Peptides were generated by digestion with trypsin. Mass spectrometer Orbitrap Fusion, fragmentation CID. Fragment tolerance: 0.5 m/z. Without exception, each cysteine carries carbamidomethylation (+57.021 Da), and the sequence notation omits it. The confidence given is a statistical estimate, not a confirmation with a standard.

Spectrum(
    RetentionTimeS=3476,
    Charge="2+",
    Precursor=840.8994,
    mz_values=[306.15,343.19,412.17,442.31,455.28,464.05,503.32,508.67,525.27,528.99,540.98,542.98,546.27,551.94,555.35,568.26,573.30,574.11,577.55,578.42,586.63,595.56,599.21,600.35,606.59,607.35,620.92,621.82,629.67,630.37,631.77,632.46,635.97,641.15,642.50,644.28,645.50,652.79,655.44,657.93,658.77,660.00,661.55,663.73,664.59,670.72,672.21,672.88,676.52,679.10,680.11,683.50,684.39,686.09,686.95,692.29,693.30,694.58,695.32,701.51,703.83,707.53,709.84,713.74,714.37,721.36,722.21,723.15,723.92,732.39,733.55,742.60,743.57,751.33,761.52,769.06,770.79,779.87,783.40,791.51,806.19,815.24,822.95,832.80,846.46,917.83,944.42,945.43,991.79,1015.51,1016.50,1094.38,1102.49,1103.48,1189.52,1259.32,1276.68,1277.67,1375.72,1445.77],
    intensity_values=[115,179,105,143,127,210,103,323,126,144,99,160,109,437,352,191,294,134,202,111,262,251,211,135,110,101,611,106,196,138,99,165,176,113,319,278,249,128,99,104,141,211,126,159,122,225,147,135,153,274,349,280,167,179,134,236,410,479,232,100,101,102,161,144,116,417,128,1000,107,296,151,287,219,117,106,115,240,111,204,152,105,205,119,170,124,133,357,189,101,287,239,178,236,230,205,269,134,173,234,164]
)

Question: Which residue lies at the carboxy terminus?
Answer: S, that is, serine.

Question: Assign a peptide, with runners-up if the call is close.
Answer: RVDVEESEASSSVSIS, probability 0.98

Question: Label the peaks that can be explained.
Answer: 306.15 [y3]; 343.19 [a3]; 442.31 [a4]; 508.67 [b9^2]; 551.94 [b10^2]; 599.21 [b5]; 815.24 [b7]; 944.42 [b8]; 945.43 [b8 iso1]; 1015.51 [b9]; 1102.49 [b10]; 1189.52 [b11]; 1276.68 [b12]; 1375.72 [b13]

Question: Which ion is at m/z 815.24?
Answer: m/z 815.24 is labelled b7, which refers to the first 7 residues (RVDVEES), charge 1+.